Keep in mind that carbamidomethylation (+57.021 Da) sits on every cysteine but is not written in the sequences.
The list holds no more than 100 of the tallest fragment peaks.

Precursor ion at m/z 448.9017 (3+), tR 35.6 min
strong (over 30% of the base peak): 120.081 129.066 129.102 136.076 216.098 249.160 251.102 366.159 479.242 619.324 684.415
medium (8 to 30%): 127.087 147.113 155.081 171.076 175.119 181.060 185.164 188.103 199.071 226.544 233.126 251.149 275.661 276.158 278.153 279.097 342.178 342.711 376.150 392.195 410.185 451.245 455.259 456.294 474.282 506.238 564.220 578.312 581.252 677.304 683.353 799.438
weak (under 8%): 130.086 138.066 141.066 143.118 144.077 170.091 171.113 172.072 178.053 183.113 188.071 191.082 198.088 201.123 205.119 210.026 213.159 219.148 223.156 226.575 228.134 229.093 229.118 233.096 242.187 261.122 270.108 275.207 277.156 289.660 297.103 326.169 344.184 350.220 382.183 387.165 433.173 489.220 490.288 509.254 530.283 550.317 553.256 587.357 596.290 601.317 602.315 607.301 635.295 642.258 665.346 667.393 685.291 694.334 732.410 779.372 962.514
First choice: IDGPYDPINGKR
Probability correct: 0.99
Modifications: none; Calculated monoisotopic mass: 1343.6834 Da; Mass error: -0.1 ppm; Bonds covered: 8 of 11; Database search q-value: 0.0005; Organism: Fervidobacterium pennivorans; Order not fixed by the main ion series: I1-D2, N9-K11
Annotated peaks: 136.076: imm(Y), 684.415: y6, 175.119: y1, 799.438: y7, 474.282: y4, 342.711: y6++, 962.514: y8, 201.123: a2, 667.393: y6-NH3, 607.301: y11-H2O++, 587.357: y5, 229.118: b2, 530.283: y9++

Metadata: The sample analysed here came from Fervidobacterium pennivorans DSM 9078. Sample details: strain: DSM 9078; genome: CP003260. Digested with trypsin. Mass spectrometer used: Orbitrap Exploris 480.